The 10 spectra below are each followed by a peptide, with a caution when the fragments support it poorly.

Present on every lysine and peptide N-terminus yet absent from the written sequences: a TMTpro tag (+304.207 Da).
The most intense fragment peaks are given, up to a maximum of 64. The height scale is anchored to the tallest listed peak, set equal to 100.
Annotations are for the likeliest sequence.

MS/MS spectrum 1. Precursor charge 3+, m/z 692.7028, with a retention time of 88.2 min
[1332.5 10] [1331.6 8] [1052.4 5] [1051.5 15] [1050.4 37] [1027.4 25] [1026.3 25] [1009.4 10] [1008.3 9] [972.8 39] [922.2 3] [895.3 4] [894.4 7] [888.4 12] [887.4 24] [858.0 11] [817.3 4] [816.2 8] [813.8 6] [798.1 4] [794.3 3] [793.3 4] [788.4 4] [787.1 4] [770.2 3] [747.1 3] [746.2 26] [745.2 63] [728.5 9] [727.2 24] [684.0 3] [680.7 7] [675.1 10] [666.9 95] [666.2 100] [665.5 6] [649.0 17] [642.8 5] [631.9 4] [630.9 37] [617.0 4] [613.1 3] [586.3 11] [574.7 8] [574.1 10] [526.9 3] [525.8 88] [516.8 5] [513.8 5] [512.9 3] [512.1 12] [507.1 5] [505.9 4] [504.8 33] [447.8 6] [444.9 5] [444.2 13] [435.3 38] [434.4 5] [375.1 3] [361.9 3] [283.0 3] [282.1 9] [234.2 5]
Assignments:
666.2  b10^2+
525.8  b7^2+
745.2  y8
972.8  b17^2+
630.9  b9^2+
1050.4  b7
746.2  y8 isotope
1026.3  y11
727.2  y8-18
887.4  b6
1051.5  b7 isotope
444.2  b6^2+
888.4  b6 isotope
586.3  b3-18 or y12-18^2+
858.0  b15^2+
1009.4  y11-17
574.1  y6-17 or b8^2+
1008.3  y11-18
1331.6  b10
816.2  y9
234.2  y2
507.1  b2
788.4  b5
817.3  y9 isotope
787.1  b13^2+
770.2  b5-18
361.9  y3
ID: TTPPSVYPLAPGSAAQTN, probable, 90%

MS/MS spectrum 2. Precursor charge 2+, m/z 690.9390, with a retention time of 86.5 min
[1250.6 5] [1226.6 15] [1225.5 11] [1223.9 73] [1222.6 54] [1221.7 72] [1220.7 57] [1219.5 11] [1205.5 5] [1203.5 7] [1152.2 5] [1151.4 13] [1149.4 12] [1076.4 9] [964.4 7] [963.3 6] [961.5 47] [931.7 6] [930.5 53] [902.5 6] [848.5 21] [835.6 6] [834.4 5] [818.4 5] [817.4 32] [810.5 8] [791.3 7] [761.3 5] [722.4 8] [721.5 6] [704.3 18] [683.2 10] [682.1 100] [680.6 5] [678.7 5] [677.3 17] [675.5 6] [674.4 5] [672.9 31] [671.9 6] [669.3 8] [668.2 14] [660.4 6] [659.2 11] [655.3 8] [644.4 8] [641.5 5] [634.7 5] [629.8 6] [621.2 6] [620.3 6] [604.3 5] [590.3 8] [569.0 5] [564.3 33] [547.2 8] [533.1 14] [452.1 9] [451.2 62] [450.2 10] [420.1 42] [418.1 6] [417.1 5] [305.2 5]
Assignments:
682.1  prec-18^2+
451.2  y1
930.5  b6
961.5  y6
420.1  b1
564.3  y2
817.4  b5
848.5  y5
704.3  b4
677.3  y3
533.1  b2
452.1  y1 isotope
547.2  y2-17
590.3  b3
791.3  y4
902.5  a6
931.7  b6 isotope
818.4  b5 isotope
ID: DLGNLLK, secure, 99%

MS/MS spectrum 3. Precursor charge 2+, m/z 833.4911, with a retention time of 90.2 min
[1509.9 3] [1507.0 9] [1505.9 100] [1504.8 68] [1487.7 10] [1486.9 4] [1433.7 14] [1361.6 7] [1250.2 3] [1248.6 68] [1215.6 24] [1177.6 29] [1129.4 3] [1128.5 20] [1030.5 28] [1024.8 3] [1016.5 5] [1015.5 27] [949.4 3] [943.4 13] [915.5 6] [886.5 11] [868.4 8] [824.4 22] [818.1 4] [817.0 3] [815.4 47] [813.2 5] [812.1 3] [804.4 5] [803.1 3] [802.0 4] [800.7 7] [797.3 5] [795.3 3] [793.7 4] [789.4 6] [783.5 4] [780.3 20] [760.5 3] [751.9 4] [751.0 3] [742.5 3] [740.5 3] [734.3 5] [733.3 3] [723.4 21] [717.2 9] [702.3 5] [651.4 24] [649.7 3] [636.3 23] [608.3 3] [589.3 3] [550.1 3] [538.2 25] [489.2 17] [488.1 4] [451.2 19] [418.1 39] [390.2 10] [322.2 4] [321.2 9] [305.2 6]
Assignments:
1248.6  y8
418.1  b1
1177.6  y7
1030.5  y6
1015.5  b6
538.2  y2
651.4  y3
1215.6  b8
636.3  b3
824.4  prec-18^2+
723.4  b4
780.3  y4
1128.5  b7
451.2  y1
489.2  b2
943.4  y5
886.5  b5
390.2  a1
868.4  b5-18
1016.5  b6 isotope
589.3  y7^2+
1129.4  b7 isotope
608.3  a3
ID: IAFSYELSK, secure, 99%

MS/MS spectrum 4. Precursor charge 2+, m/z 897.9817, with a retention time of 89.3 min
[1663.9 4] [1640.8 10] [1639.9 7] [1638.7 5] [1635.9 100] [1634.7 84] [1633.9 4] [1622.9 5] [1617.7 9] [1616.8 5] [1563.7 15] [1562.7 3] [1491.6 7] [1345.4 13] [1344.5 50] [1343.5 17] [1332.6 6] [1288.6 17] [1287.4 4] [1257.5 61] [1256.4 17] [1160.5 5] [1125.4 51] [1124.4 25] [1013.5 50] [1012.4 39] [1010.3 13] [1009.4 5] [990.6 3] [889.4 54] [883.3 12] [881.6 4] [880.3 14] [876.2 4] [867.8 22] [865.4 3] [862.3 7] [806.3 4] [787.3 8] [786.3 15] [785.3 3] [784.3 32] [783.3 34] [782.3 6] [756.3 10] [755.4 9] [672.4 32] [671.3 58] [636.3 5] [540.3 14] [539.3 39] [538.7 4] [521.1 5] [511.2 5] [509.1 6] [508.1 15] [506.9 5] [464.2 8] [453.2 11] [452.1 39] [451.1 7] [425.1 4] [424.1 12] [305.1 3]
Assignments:
671.3  y3
1344.5  b9
539.3  b2
452.1  b1
1012.4  y6
783.3  b4
672.4  y3 isotope
1124.4  b7
1256.4  y8
1343.5  y9
508.1  y2
786.3  y4
880.3  b5
540.3  b2 isotope
1345.4  b9 isotope
424.1  a1
453.2  b1 isotope
755.4  a4
787.3  y4 isotope
862.3  b5-18
451.1  y1
509.1  y2 isotope
636.3  b3
511.2  a2
521.1  b2-18
1009.4  b6
1287.4  b8
ID: FSPFPEDYGK, secure, 99%

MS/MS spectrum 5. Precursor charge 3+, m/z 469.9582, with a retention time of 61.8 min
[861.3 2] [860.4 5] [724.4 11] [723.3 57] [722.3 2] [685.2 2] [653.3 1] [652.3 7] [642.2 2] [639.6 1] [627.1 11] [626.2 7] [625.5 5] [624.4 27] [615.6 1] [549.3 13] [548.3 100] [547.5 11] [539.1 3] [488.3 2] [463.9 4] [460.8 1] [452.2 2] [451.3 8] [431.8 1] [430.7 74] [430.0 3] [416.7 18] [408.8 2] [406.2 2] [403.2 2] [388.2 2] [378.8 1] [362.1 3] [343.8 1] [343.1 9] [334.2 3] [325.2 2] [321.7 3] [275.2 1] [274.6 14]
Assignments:
548.3  y2
430.7  b5^2+
723.3  b4
624.4  a3
274.6  y2^2+
549.3  y2 isotope
724.4  b4 isotope
343.1  y3^2+
451.3  y1
652.3  b3
860.4  b5
463.9  prec-18^3+
539.1  b2
362.1  b4^2+
452.2  y1 isotope
861.3  b5 isotope
653.3  b3 isotope
ID: AYIAHPK, secure, 98%

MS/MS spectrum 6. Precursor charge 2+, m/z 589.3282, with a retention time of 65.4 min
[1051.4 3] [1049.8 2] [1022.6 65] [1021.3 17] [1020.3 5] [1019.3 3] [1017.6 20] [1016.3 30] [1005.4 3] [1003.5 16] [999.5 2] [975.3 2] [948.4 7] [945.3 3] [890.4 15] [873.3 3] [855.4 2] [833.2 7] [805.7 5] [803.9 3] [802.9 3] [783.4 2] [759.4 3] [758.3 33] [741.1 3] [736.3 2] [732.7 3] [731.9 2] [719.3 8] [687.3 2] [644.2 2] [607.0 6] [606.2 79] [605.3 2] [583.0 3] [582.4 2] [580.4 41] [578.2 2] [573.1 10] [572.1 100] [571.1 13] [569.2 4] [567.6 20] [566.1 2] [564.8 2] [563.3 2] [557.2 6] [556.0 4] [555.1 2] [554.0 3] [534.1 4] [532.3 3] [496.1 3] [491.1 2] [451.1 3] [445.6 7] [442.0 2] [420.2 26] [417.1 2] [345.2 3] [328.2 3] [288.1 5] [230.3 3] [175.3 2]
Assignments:
572.1  y5
606.2  b3
580.4  prec-18^2+
758.3  y7
420.2  b1
1003.5  b7
890.4  b6
573.1  y5 isotope
719.3  b4
833.2  b5
607.0  b3 isotope
288.1  y2
759.4  y7 isotope
873.3  b6-17
328.2  y3-17
345.2  y3
687.3  y6
578.2  a3
491.1  b2
ID: DADINGLR, secure, 99%

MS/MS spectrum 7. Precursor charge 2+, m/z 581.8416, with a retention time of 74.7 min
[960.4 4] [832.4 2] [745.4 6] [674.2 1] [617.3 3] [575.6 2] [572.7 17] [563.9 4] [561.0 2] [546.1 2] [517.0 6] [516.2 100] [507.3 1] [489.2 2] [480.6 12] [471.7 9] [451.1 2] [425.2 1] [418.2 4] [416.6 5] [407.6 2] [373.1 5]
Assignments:
572.7  prec-18^2+
960.4  b6
617.3  b3
832.4  b5
489.2  b2
ID: LAQQSQAL, secure, 99%

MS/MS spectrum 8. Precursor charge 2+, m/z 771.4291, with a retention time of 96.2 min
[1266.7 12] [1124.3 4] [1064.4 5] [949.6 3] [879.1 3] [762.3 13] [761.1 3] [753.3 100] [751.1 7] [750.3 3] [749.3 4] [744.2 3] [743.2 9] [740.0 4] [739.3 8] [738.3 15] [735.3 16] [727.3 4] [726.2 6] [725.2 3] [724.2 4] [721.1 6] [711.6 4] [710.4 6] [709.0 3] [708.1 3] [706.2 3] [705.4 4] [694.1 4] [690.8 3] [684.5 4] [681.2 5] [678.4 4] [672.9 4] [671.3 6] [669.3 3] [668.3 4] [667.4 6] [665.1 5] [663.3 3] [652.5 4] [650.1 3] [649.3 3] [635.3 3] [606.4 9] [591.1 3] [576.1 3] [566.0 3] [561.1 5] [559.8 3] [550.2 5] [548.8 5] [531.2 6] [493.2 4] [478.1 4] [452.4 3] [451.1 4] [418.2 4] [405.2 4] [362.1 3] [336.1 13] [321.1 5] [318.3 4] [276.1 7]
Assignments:
762.3  prec-18^2+
1266.7  b9
276.1  y2
531.2  b2
1064.4  b7
1124.3  y10
678.4  b3
418.2  b1
478.1  y4
949.6  b6
576.1  y5-17
706.2  y6
ID: ILFSALDSDTR, favoured, 70%

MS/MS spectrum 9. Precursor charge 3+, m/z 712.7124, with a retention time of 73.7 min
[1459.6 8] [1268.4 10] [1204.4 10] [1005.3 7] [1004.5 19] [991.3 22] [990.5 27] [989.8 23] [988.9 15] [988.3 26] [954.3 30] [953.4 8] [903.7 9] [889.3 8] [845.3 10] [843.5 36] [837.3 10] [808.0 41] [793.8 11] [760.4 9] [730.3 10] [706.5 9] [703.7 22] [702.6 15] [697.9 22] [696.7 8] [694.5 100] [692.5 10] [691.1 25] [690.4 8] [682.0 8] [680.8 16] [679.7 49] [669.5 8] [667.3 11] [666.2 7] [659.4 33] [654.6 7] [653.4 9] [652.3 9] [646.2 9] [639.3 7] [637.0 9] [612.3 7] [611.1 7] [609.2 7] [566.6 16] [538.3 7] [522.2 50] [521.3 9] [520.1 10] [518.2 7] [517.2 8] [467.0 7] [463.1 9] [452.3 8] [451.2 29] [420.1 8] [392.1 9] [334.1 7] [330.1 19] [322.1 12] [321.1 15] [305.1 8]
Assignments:
522.2  y2
679.7  y9-18^2+
808.0  b12^2+
843.5  b13^2+
659.4  y3
451.2  y1
1004.5  b7
330.1  y3^2+
566.6  y7^2+
845.3  y4
1204.4  b9
837.3  y12^2+
730.3  b11-18^2+
646.2  b10^2+
760.4  b5
463.1  b2
452.3  y1 isotope
1459.6  b11-18
889.3  b6
538.3  b8^2+
467.0  y5^2+
334.1  a1
1005.3  b7 isotope
ID: GTPSIEDAESWHAK, secure, 99%

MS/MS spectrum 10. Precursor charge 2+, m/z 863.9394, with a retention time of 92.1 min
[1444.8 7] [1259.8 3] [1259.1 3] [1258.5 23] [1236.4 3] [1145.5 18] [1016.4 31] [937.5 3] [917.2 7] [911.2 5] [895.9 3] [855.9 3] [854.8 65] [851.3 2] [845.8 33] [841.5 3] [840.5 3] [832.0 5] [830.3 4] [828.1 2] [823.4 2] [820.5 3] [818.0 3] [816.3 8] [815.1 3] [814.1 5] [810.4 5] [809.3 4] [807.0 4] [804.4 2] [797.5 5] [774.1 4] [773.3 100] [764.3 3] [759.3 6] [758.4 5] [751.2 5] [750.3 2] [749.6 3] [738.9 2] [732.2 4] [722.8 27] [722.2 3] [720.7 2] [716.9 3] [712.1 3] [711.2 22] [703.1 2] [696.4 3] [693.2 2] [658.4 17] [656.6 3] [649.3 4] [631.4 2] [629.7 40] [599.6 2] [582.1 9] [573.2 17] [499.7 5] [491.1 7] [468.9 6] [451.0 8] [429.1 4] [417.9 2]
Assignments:
854.8  prec-18^2+
1016.4  b7
1258.5  b9
711.2  y6
1145.5  b8
582.1  y5
451.0  y4-18
816.3  b5
491.1  b2
917.2  b6
468.9  y4
911.2  y8
712.1  y6 isotope
1236.4  y11
693.2  y6-18
ID: GEPEVTVEIGETY, secure, 99%

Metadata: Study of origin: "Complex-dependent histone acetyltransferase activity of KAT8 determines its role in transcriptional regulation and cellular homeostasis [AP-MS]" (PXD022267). The sample was sourced from Homo sapiens. Experimental condition: strain: THP-1; material: cells, anti-FLAG immunoprecipitate; treatment: anti-FLAG pull-down; mixed bait: parental, FLAG-KANSL2, FLAG-KANSL3, FLAG-KAT8. The digestion used trypsin. Note that the data were acquired on Orbitrap Fusion Lumos with CID fragmentation. The fragment scans are low resolution (about ±0.5 m/z).